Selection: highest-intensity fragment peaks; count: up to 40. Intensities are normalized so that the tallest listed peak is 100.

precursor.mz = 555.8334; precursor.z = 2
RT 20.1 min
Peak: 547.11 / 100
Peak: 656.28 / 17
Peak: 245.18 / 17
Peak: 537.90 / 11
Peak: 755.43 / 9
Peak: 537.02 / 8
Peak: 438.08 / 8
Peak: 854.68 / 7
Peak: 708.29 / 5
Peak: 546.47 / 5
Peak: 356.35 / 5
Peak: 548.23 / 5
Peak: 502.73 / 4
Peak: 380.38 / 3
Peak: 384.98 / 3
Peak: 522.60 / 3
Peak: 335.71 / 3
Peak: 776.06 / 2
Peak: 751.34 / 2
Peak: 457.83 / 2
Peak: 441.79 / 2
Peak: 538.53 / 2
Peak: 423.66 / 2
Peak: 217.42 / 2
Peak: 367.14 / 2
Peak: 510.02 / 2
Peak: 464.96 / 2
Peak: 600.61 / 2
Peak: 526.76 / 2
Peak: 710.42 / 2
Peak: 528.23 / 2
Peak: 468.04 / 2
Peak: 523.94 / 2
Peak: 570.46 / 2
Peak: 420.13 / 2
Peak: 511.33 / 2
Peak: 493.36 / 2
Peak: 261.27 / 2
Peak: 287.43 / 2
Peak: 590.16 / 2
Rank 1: QKVVPGDVLR - 0.80
Annotated peaks: 356.35 = b3; 547.11 = precursor-H2O^2+; 656.28 = y6; 755.43 = y7; 854.68 = y8

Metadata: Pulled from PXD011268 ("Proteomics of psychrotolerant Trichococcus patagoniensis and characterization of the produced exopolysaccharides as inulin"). Organism: Trichococcus patagoniensis. Conditions of this sample: strain: DSM 18806T; material: cells; treatment: growth at 30 °C; extract: French press lysate, in-gel tryptic digest; fraction: gel slice d. The proteins were cleaved with trypsin. Instrument used: LTQ Orbitrap. Fragmentation used: CID. MS2 resolution: low (0.5 m/z tolerance).